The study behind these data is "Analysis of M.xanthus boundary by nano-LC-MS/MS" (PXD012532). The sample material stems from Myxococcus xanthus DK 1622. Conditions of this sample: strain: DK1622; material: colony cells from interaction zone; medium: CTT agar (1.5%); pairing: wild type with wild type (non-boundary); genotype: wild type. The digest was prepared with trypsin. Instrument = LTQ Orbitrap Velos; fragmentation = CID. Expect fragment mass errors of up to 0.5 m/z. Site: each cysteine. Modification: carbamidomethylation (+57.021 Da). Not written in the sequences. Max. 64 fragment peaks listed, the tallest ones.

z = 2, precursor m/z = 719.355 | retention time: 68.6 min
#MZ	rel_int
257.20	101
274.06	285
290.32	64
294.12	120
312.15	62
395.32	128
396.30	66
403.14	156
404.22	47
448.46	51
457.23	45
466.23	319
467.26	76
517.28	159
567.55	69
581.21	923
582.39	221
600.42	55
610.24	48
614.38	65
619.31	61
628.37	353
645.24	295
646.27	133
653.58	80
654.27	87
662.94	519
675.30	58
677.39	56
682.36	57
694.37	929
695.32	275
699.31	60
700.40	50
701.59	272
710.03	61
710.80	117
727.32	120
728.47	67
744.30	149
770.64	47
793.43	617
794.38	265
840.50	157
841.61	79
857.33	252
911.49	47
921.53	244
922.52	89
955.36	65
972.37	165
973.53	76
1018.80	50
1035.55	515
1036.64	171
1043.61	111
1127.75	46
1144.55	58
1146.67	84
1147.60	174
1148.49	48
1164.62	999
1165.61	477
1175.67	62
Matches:
* LCENQVIDATFK: 0.99
Modifications: only the fixed ones
Molecular formula: C62H100N16O21S
Matched intensity: 78%
Cleavages seen: 10 of 11
Protein's organism: Myxococcus xanthus
Order taken from the database: F11-K12
Marked peaks:
mz,ion
294.12,y2 +FK
395.32,y3 +T
466.23,y4 +A
581.21,y5 +D
694.37,y6 +I
793.43,y7 +V
921.53,y8 +Q
1035.55,y9 +N
1164.62,y10 +E
662.94,y11++ +C
274.06,b2 +LC
403.14,b3 +E
517.28,b4 +N
645.24,b5 +Q
744.30,b6 +V
857.33,b7 +I
972.37,b8 +D
1144.55,b10 +AT
677.39,y6-NH3
1147.60,y10-NH3
727.32,b6-NH3
955.36,b8-NH3
404.22,b3 iso1
467.26,y4 iso1
582.39,y5 iso1
646.27,b5 iso1
695.32,y6 iso1
728.47,b6-NH3 iso1
794.38,y7 iso1
922.52,y8 iso1
973.53,b8 iso1
1036.64,y9 iso1
1148.49,y10-NH3 iso1
1165.61,y10 iso1